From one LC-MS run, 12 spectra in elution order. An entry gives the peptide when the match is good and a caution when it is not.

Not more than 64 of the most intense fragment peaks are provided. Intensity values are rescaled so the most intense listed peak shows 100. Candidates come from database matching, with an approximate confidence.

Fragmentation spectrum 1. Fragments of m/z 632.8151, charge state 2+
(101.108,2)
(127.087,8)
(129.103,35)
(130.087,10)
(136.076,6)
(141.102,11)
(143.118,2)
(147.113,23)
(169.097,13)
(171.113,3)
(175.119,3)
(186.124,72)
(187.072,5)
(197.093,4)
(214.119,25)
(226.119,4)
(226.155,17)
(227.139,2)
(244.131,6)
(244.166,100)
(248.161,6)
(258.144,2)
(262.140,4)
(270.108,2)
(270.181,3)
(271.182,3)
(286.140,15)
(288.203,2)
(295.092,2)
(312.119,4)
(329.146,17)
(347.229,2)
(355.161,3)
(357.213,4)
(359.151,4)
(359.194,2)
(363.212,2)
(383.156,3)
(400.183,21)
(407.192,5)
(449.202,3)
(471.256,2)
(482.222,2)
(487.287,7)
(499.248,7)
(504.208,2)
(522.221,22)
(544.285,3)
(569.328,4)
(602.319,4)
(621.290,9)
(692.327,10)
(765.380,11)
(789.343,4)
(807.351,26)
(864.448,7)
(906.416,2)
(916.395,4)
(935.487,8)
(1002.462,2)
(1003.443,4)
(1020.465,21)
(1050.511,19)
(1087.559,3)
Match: NVDAVYDKDPK picked at isotope +1 (confident)
PTMs: none | Molecular formula: C55H86N14O20 | Theoretical neutral mass: 1262.6143 Da | Bond coverage: 9 of 10 | Order not fixed by the main ion series: N1-V2
Assigned peaks: 101.108 -> immonium K; 129.103 -> y1-H2O; 130.087 -> y1-NH3; 136.076 -> immonium Y; 143.118 -> internal AV-CO; 147.113 -> y1; 171.113 -> internal AV; 186.124 -> a2; 187.072 -> internal DA; 197.093 -> b2-NH3; 214.119 -> b2; 226.155 -> y2-H2O; 227.139 -> y2-NH3; 244.131 -> internal DK; 244.166 -> y2; 286.140 -> internal VDA; 312.119 -> b3-NH3; 329.146 -> b3; 359.194 -> y3; 383.156 -> b4-NH3; 400.183 -> b4; 407.192 -> internal YDK; 449.202 -> internal DAVY; 471.256 -> a5; 482.222 -> b5-NH3; 487.287 -> y4; 499.248 -> b5; 522.221 -> internal YDKD; 602.319 -> y5; 765.380 -> y6; 864.448 -> y7; 935.487 -> y8; 1002.462 -> b9-H2O; 1003.443 -> b9-NH3; 1020.465 -> b9; 1050.511 -> y9

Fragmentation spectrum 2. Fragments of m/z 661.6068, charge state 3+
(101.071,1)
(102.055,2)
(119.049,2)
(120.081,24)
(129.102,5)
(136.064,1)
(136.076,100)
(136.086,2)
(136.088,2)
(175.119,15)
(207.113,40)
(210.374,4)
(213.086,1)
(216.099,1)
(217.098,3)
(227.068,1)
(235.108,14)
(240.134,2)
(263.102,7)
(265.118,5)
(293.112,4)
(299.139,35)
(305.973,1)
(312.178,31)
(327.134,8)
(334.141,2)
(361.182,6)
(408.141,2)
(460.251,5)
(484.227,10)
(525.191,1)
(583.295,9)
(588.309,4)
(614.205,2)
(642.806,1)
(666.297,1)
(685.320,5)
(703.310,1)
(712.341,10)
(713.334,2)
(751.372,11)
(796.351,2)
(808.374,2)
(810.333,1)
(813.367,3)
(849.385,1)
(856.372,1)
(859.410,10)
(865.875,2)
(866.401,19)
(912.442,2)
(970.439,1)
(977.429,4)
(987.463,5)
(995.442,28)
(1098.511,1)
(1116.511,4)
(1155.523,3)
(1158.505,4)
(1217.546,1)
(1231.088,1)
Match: AYEDGDN(deam)TEQFEVGDHR (leaning); or AYEDGDNTEQFEVGDHR picked at isotope +1 (doubtful)
Assigned peaks, taking the likeliest candidate: 101.071 -> immonium Q; 102.055 -> immonium E; 120.081 -> immonium F; 136.076 -> immonium Y; 175.119 -> y1; 207.113 -> a2; 217.098 -> b2-H2O; 235.108 -> b2; 265.118 -> internal YE-CO; 293.112 -> internal YE; 312.178 -> y2; 408.141 -> internal YED; 484.227 -> y4; 583.295 -> y5; 712.341 -> y6; 810.333 -> y14²⁺; 859.410 -> y7; 970.439 -> y8-NH3; 987.463 -> y8; 1116.511 -> y9; 1217.546 -> y10

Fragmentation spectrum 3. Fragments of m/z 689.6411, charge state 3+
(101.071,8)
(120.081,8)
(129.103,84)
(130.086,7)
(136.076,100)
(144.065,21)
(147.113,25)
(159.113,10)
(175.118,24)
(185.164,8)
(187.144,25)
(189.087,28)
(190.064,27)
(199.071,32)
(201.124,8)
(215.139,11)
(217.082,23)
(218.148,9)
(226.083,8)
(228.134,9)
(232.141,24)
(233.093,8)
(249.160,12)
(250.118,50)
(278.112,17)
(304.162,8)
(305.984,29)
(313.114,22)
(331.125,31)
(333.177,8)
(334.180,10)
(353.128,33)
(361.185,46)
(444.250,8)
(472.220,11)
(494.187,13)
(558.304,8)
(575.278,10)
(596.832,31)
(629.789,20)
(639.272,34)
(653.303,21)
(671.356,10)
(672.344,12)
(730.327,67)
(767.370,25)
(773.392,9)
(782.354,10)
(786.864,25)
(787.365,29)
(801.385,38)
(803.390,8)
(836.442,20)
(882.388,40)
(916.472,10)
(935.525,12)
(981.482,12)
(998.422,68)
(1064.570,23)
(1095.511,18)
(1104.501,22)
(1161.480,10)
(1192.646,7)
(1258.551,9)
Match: DTNYISNYNVDKYDEGR picked at isotope +1 (confident)
PTMs: none | Molecular formula: C88H128N24O34 | Theoretical neutral mass: 2064.9025 Da | Bond coverage: 12 of 16 | Order not fixed by the main ion series: D1-T2, S6-N7, N9-V10, Y13-D14
Assigned peaks: 136.076 -> immonium Y; 175.118 -> y1; 189.087 -> a2; 199.071 -> b2-H2O; 201.124 -> internal IS; 217.082 -> b2; 232.141 -> y2; 250.118 -> internal NY-CO; 278.112 -> internal NY; 313.114 -> b3-H2O; 331.125 -> b3; 361.185 -> y3; 494.187 -> b4; 629.789 -> y10²⁺; 639.272 -> y5; 730.327 -> y12²⁺; 767.370 -> y6; 786.864 -> y13²⁺; 787.365 -> y13²⁺ iso1; 882.388 -> y7; 1095.511 -> y9

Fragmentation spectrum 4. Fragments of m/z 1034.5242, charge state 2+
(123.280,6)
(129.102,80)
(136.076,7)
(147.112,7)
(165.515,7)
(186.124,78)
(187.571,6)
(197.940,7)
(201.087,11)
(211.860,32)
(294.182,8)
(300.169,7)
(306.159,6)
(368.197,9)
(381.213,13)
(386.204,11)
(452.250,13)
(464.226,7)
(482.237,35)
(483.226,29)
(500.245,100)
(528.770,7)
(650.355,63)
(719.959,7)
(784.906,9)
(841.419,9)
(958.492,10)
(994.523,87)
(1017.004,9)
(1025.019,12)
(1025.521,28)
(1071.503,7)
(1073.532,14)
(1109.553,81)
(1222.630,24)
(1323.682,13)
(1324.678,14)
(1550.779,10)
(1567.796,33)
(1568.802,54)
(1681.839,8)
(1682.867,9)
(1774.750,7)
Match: AEGKNPFTLDSKEPTASFK picked at isotope +1 (confident)
PTMs: none | Molecular formula: C92H143N23O31 | Theoretical neutral mass: 2066.0320 Da | Bond coverage: 12 of 18 | Order not fixed by the main ion series: A1-E2, G3-K4, P6-F7, S11-E13, P14-T15
Assigned peaks: 129.102 -> y1-H2O; 147.112 -> y1; 186.124 -> internal GK; 201.087 -> b2; 294.182 -> y2; 300.169 -> internal GKN; 368.197 -> b4-H2O; 381.213 -> y3; 386.204 -> b4; 452.250 -> y4; 482.237 -> b5-H2O; 483.226 -> b5-NH3; 500.245 -> b5; 650.355 -> y6; 841.419 -> y15²⁺; 958.492 -> b9; 994.523 -> y9; 1025.019 -> p-H2O²⁺; 1025.521 -> p-NH3²⁺; 1073.532 -> b10; 1109.553 -> y10; 1222.630 -> y11; 1323.682 -> y12; 1324.678 -> y12 iso1; 1550.779 -> y14-NH3; 1567.796 -> y14; 1568.802 -> y14 iso1; 1681.839 -> y15

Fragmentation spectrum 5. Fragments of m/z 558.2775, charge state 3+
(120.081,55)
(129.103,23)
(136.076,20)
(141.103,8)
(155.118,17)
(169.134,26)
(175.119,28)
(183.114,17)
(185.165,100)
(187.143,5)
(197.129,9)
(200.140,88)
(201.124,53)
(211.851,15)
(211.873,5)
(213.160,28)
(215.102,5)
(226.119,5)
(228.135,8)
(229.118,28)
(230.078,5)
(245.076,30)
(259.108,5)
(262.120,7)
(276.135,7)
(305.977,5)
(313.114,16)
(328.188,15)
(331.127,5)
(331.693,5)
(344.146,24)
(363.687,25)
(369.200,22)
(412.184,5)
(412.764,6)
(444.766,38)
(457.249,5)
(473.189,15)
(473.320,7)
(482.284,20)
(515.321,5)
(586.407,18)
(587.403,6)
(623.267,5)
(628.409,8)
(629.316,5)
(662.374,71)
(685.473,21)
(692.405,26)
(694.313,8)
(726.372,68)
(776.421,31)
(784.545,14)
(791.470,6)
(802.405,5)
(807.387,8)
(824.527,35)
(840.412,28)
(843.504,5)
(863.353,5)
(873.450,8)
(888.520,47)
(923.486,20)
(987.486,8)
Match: IVDLDEFNPM(ox)LGHR picked at isotope +1 (confident)
PTMs: oxidation on M10 | Molecular formula: C73H114N20O23S | Theoretical neutral mass: 1670.8086 Da | Bond coverage: 9 of 13 | Order not fixed by the main ion series: I1-V2, L4-E6, G12-H13
Assigned peaks: 120.081 -> immonium F; 175.119 -> y1; 185.165 -> a2; 213.160 -> b2; 328.188 -> b3; 331.693 -> y6-CH4SO²⁺; 344.146 -> internal DLD; 363.687 -> y6²⁺; 369.200 -> y3; 473.189 -> internal DLDE; 482.284 -> y4; 629.316 -> y5; 662.374 -> y6-CH4SO; 726.372 -> y6; 776.421 -> y7-CH4SO; 840.412 -> y7; 923.486 -> y8-CH4SO; 987.486 -> y8

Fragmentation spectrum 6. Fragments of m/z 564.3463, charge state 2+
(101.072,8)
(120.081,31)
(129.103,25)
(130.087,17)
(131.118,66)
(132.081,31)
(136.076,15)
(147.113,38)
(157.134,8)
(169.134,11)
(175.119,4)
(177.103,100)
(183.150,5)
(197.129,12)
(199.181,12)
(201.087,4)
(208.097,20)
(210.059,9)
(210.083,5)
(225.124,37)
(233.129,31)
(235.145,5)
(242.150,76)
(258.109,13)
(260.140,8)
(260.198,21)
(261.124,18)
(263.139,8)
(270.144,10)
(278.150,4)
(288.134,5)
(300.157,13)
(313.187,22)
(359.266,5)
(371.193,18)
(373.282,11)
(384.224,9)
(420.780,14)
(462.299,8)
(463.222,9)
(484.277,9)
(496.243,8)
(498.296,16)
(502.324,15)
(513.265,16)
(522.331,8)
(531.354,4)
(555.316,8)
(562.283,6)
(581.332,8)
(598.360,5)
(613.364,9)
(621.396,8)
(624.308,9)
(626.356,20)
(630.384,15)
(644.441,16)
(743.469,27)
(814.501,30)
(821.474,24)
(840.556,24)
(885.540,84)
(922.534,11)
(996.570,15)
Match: LQAALQELIK picked at isotope +1 (confident)
PTMs: none | Molecular formula: C51H91N13O15 | Theoretical neutral mass: 1125.6758 Da | Bond coverage: 8 of 9 | Order not fixed by the main ion series: L1-Q2
Assigned peaks: 101.072 -> immonium Q; 129.103 -> y1-H2O; 130.087 -> y1-NH3; 147.113 -> y1; 225.124 -> b2-NH3; 242.150 -> b2; 260.198 -> y2; 313.187 -> b3; 371.193 -> internal LQE; 373.282 -> y3; 384.224 -> b4; 484.277 -> internal LQEL; 498.296 -> y9-H2O²⁺; 502.324 -> y4; 630.384 -> y5; 743.469 -> y6; 814.501 -> y7; 885.540 -> y8; 996.570 -> y9-NH3

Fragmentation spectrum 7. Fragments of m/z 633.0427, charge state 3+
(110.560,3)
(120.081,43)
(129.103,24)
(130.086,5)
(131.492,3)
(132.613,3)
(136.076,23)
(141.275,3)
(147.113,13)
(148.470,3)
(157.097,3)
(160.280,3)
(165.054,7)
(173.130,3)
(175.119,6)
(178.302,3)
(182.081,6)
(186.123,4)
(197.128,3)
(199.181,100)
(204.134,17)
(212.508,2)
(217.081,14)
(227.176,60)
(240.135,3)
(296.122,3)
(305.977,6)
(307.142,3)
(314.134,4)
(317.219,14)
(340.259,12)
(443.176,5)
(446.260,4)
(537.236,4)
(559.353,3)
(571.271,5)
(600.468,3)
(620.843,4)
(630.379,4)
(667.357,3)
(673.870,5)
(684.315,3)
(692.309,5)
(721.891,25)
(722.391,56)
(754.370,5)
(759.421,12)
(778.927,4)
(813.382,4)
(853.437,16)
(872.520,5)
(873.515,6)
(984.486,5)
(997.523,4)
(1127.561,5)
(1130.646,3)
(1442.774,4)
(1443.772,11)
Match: LIIIPSEEKIEAIELGK picked at isotope +2 (confident)
PTMs: none | Molecular formula: C87H151N19O27 | Theoretical neutral mass: 1894.1027 Da | Bond coverage: 9 of 16 | Order not fixed by the main ion series: P5-I10, A12-I13
Assigned peaks: 129.103 -> y1-H2O; 130.086 -> y1-NH3; 147.113 -> y1; 186.123 -> y2-H2O; 199.181 -> a2; 204.134 -> y2; 217.081 -> internal SE; 227.176 -> b2; 296.122 -> internal PSE-H2O; 314.134 -> internal PSE; 317.219 -> y3; 340.259 -> b3; 443.176 -> internal PSEE; 446.260 -> y4; 571.271 -> internal PSEEK; 620.843 -> y11-H2O²⁺; 630.379 -> y6; 721.891 -> y13²⁺; 722.391 -> y13²⁺ iso1; 759.421 -> y7; 1442.774 -> y13; 1443.772 -> y13 iso1

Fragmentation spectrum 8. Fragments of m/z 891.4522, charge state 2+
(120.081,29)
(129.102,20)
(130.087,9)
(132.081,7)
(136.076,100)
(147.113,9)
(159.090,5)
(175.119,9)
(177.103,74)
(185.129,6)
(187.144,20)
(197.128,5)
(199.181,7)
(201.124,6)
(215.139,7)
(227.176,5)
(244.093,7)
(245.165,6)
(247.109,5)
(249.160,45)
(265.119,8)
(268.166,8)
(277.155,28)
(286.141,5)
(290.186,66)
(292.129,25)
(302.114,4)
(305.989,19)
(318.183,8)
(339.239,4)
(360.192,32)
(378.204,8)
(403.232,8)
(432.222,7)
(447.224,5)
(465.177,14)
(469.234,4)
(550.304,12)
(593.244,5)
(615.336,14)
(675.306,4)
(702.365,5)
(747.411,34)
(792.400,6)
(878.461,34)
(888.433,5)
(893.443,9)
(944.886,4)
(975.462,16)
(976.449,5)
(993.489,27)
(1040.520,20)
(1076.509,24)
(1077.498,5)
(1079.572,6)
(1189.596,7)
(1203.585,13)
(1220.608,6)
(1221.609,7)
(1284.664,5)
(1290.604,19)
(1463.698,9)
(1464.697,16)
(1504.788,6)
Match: IYTLSYFTNQFNAAK picked at isotope +1 (confident)
PTMs: none | Molecular formula: C84H121N19O24 | Theoretical neutral mass: 1779.8832 Da | Bond coverage: 10 of 14 | Order not fixed by the main ion series: I1-Y2, N9-Q10, N12-A14
Assigned peaks: 120.081 -> immonium F; 129.102 -> y1-H2O; 130.087 -> y1-NH3; 136.076 -> immonium Y; 147.113 -> y1; 201.124 -> y2-NH3; 249.160 -> a2; 277.155 -> b2; 360.192 -> b3-H2O; 378.204 -> b3; 403.232 -> y4; 447.224 -> y8²⁺; 550.304 -> y5; 702.365 -> y12²⁺; 792.400 -> y7; 893.443 -> y8; 1040.520 -> y9; 1203.585 -> y10; 1290.604 -> y11

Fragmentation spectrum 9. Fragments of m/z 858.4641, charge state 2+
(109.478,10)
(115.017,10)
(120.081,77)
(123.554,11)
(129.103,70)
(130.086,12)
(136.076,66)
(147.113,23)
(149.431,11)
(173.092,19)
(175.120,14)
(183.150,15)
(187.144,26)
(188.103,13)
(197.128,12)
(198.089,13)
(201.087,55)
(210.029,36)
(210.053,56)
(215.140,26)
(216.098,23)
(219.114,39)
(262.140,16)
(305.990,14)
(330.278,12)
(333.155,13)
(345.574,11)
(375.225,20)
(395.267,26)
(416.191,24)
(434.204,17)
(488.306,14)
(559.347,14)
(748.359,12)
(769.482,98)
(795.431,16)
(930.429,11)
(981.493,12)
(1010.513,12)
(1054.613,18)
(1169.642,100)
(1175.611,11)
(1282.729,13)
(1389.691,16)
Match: FANTLN(deam)GEVPIAIIDK (fairly confident)
PTMs: deamidation on N6 | Molecular formula: C78H126N18O25 | Theoretical neutral mass: 1714.9142 Da | Bond coverage: 11 of 15 | Order not fixed by the main ion series: F1-A2, G7-V9, P10-I11
Assigned peaks: 120.081 -> immonium F; 129.103 -> y1-H2O; 130.086 -> y1-NH3; 147.113 -> y1; 187.144 -> internal TL-CO; 188.103 -> internal NT-CO; 197.128 -> internal VP; 198.089 -> internal NT-H2O; 215.140 -> internal TL; 216.098 -> internal NT; 219.114 -> b2; 262.140 -> y2; 333.155 -> b3; 375.225 -> y3; 395.267 -> internal PIAI; 416.191 -> b4-H2O; 434.204 -> b4; 488.306 -> y4; 559.347 -> y5; 769.482 -> y7; 930.429 -> b9-NH3; 1054.613 -> y10; 1169.642 -> y11; 1282.729 -> y12

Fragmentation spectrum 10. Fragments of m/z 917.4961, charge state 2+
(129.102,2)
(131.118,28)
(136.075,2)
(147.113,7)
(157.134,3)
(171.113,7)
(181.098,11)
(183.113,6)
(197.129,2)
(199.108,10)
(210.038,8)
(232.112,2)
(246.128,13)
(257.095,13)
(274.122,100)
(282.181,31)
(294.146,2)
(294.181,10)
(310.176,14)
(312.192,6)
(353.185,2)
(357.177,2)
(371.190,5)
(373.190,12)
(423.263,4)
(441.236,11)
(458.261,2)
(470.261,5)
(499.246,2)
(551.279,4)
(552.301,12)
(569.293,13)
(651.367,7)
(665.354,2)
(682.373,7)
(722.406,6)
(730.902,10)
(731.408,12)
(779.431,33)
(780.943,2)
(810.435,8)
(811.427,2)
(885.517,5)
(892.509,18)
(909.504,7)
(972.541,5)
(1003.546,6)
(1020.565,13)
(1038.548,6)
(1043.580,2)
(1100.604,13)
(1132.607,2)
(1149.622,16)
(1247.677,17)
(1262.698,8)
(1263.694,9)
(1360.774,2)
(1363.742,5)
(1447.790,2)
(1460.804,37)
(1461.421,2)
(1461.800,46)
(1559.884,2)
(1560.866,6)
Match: LC(cam)VPTLEQIGAVELYK picked at isotope +1 (confident)
PTMs: carbamidomethylation on C2 | Molecular formula: C83H137N19O25S | Theoretical neutral mass: 1831.9754 Da | Bond coverage: 14 of 15 | Order not fixed by the main ion series: L1-C2
Assigned peaks: 129.102 -> y1-H2O; 136.075 -> immonium Y; 147.113 -> y1; 171.113 -> internal IG; 181.098 -> internal PT-H2O; 197.129 -> internal VP; 199.108 -> internal PT; 246.128 -> a2; 274.122 -> b2; 294.181 -> internal PTL-H2O; 310.176 -> y2; 312.192 -> internal PTL; 357.177 -> internal GAVE; 371.190 -> internal LEQ; 373.190 -> b3; 423.263 -> y3; 441.236 -> internal PTLE; 552.301 -> y4; 569.293 -> internal PTLEQ; 651.367 -> y5; 682.373 -> y12²⁺; 722.406 -> y6; 730.902 -> y13²⁺; 731.408 -> y13²⁺ iso1; 779.431 -> y7; 892.509 -> y8; 1003.546 -> y9-NH3; 1020.565 -> y9; 1132.607 -> y10-NH3; 1149.622 -> y10; 1262.698 -> y11; 1263.694 -> b12-H2O; 1363.742 -> y12; 1460.804 -> y13; 1461.800 -> y13 iso1; 1559.884 -> y14

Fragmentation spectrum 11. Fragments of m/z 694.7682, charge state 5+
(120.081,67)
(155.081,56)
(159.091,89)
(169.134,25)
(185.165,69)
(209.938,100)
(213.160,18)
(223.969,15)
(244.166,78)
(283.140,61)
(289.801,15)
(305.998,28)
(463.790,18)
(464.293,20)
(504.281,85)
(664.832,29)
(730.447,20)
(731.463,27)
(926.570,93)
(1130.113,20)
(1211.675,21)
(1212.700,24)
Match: IVDALQTSDRDNIVTPANWFPGMPVILPYPK picked at isotope +2 (tentative)
Assigned peaks: 120.081 -> immonium F; 155.081 -> internal PG; 159.091 -> immonium W; 185.165 -> a2; 213.160 -> b2; 244.166 -> y2; 283.140 -> internal PAN; 463.790 -> y8²⁺; 464.293 -> y8²⁺ iso1; 504.281 -> y4; 664.832 -> b12²⁺; 730.447 -> y6; 926.570 -> y8; 1211.675 -> y11

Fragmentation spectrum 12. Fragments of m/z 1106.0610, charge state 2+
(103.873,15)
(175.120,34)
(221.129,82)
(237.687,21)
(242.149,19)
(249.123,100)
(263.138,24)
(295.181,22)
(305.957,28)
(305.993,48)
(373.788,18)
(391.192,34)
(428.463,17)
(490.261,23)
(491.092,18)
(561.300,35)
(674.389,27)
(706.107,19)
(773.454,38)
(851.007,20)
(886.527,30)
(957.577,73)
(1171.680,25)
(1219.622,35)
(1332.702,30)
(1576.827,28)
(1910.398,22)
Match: TFITN(deam)GPFC(cam)DVAIVIAVTDR picked at isotope +1 (fairly confident)
PTMs: deamidation on N5 and carbamidomethylation on C9 | Molecular formula: C99H156N24O31S | Theoretical neutral mass: 2209.1089 Da | Bond coverage: 10 of 19 | Order not fixed by the main ion series: T1-F2, I3-C9, D10-V11, T18-D19
Assigned peaks: 175.120 -> y1; 221.129 -> a2; 249.123 -> b2; 391.192 -> y3; 490.261 -> y4; 561.300 -> y5; 674.389 -> y6; 773.454 -> y7; 886.527 -> y8; 957.577 -> y9; 1171.680 -> y11

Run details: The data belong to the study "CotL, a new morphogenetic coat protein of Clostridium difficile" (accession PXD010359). Taxon: Clostridioides difficile 630. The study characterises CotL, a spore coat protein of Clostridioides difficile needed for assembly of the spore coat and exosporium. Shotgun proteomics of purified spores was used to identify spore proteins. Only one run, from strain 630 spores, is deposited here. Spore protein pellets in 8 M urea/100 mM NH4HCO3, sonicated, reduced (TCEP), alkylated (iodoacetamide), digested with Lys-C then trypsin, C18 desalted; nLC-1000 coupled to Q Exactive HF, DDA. Conditions of this sample: strain: 630; material: spores; extract: total spore proteins, urea 8 M. Proteins were proteolysed with trypsin. Tandem mass spectra were obtained on Q Exactive HF by means of HCD fragmentation.